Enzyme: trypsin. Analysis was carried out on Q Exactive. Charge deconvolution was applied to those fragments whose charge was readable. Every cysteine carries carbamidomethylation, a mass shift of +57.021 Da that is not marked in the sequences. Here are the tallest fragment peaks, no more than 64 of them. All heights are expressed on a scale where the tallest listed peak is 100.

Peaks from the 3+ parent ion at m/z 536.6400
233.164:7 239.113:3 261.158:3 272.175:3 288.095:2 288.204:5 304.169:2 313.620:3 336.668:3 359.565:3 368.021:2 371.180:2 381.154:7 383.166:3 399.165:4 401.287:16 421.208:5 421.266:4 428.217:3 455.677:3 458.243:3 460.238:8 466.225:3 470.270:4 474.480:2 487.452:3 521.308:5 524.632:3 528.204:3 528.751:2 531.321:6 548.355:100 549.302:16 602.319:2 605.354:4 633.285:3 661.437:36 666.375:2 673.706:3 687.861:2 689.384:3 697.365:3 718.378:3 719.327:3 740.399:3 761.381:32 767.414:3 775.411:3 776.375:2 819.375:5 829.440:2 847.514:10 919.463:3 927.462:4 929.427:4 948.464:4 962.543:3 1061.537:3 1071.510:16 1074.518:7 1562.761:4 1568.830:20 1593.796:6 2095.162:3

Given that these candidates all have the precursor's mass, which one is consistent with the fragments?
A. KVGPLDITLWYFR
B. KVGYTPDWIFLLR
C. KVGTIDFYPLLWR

Option B. Count of matched b and y ions: 1 for A, 9 for B and 1 for C.

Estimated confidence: 99%
Identified fragments: 233.164 is int. IF-28, 261.158 is int. IF, 288.204 is y2, 399.165 is int. PDW, 401.287 is y3, 421.208 is int. VGYT, 521.308 is a5, 531.321 is y4-17, 548.355 is y4, 549.302 is b5, 661.437 is y5, 740.399 is y12^2+, 761.381 is b7, 847.514 is y6, 962.543 is y7